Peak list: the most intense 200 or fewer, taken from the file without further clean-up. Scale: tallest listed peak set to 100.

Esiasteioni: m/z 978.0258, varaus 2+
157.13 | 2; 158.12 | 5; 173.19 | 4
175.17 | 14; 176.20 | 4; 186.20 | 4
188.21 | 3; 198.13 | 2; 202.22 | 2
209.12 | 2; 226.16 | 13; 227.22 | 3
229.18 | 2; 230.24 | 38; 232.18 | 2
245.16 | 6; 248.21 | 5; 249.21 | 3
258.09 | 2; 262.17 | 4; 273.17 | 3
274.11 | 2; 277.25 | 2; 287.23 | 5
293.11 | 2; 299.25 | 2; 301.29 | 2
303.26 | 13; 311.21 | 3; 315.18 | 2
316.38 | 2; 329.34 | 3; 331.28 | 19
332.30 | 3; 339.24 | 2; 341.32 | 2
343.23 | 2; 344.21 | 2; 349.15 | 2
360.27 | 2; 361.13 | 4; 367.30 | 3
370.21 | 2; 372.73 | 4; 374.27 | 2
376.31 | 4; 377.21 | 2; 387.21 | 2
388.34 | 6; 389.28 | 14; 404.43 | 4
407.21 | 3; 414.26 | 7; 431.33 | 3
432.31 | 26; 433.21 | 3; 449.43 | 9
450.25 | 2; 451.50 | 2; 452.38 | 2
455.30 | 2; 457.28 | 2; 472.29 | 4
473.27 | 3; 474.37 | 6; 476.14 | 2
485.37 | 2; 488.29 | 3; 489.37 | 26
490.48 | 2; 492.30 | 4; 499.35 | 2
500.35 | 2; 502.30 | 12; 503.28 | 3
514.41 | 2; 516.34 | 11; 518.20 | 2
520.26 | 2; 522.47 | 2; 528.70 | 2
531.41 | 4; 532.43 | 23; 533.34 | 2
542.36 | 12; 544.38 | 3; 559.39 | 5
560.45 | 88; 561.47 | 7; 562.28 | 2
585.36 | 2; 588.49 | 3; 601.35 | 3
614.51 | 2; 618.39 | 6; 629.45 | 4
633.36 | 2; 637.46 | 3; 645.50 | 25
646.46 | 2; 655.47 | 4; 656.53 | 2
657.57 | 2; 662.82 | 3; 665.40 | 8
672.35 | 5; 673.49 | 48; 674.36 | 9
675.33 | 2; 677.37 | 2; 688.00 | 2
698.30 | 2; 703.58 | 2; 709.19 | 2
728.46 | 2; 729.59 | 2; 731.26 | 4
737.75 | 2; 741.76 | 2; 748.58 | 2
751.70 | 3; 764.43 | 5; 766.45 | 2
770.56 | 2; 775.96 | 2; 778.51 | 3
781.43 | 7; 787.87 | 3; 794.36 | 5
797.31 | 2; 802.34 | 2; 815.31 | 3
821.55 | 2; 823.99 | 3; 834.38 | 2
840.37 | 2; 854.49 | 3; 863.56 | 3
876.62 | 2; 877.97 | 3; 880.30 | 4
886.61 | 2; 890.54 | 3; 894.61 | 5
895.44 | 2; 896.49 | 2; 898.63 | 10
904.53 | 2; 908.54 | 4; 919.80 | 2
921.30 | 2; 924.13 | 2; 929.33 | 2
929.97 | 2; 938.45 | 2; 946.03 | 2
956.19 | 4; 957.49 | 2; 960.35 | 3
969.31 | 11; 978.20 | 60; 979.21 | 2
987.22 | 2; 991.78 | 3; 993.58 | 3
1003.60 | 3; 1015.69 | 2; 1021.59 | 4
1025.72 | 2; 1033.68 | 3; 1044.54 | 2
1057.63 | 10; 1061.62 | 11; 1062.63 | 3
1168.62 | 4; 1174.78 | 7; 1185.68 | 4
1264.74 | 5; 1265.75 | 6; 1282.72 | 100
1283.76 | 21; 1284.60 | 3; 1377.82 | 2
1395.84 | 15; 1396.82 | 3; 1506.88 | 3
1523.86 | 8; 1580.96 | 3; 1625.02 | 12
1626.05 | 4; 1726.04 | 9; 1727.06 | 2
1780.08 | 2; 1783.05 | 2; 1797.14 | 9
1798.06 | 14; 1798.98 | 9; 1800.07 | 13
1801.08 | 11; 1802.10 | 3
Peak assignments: y11 1282.72 | b3 560.45 | b4 673.49 | y5 489.37 | y4 or b2 432.31 | a4 645.50 | a3 532.43 | y11 iso1 1283.76 | b1 331.28 | y12 1395.84 | y1 175.17 | a1 303.26 | y14 1625.02 | b3-H2O 542.36 | precursor-H2O^2+ 969.31 | b7 1061.62 | b6 898.63 | y9 1057.63 | b4 iso1 674.36 | y13 or b11 1523.86 | y7 781.43 | b8 1174.78 | b3 iso1 561.47 | y6 618.39 | y2-NH3 245.16 | y11-H2O 1264.74 | y8 894.61 | y1-NH3 158.12 | y7-NH3 764.43 | y10 1185.68 | y2 262.17 | a2 404.43 | y14 iso1 1626.05 | b4-H2O 655.47 | y5-NH3 472.29 | y10-NH3 1168.62 | y12 iso1 1396.82 | b7 iso1 1062.63 | b12 1580.96 | y6-NH3 601.35 | y12-H2O 1377.82 | y1-H2O 157.13 | b5 770.56 | y8 iso1 895.44 | y5 iso1 490.48
Ranked matches:
  [TMT6plex]-TTQIPQYLYEGGISR (0.99)
Modified residues: a TMT 6/10/11-plex tag on the N-terminus
Chemical formula: C85[13C]4H140N21[15N]O27
Monoisotopic mass: 1954.0363 Da
Precursor mass error: +0.4 ppm
Intensity explained: 50%
Backbone bonds with an ion: 12 of 14
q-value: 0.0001
Species: Homo sapiens
Measured neutral mass: 1954.037 Da

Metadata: The origin of the sample is Homo sapiens. Proteins were digested with trypsin. Mass spectrometer: Orbitrap Fusion. Fragmentation method: HCD. The fragment scans are low resolution (about ±0.5 m/z).